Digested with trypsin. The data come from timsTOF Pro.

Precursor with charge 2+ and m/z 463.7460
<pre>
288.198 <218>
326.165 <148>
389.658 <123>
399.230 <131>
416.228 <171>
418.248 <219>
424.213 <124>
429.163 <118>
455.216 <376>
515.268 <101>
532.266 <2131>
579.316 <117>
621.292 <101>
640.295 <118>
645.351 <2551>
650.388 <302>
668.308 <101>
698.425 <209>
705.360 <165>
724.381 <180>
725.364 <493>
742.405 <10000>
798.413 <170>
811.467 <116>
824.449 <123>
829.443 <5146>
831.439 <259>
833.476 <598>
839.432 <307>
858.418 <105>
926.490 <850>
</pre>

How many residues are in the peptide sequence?
Number of residues: 8.

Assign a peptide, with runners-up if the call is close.
#1 PSPIDEIR [99%]

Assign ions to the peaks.
288.198 is y2 +IR | 532.266 is y4 +DE | 645.351 is y5 +I | 742.405 is y6 +P | 829.443 is y7 +S | 399.230 is y3-H2O | 724.381 is y6-H2O | 725.364 is y6-NH3 | 621.292 is b6-H2O | 926.490 is p

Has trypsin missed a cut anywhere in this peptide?
No missed cleavages.